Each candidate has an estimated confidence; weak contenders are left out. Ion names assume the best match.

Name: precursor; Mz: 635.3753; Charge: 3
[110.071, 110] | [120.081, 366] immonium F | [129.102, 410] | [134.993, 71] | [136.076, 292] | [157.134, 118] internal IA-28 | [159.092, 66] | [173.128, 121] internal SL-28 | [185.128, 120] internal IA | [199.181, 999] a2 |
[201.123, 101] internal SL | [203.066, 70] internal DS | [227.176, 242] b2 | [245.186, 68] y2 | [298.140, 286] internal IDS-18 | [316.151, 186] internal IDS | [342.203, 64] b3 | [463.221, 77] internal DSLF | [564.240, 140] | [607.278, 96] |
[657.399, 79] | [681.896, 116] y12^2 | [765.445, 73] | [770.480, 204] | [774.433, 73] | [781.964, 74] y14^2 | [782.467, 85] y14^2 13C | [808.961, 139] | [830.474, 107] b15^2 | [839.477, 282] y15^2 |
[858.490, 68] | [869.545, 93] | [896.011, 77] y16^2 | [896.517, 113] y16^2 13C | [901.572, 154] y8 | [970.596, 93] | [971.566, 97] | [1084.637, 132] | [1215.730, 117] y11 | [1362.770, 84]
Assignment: IIDSLFNTVTDKKIAIL (90%)
PTMs: none; Elemental formula: C88H150N20O26; Theoretical neutral mass: 1903.1030 Da; Bonds covered: 7 of 16; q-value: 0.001; Observed mass: 1903.104 Da; Order not shown by the fragments: S4-L5, N7-V9, T10-A15

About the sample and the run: Species listed for the study: Escherichia coli and Homo sapiens. Experimental condition: strain: A549; material: cells. Measurement was carried out with no protease digestion. MS/MS on Orbitrap Exploris 480, fragmentation by HCD.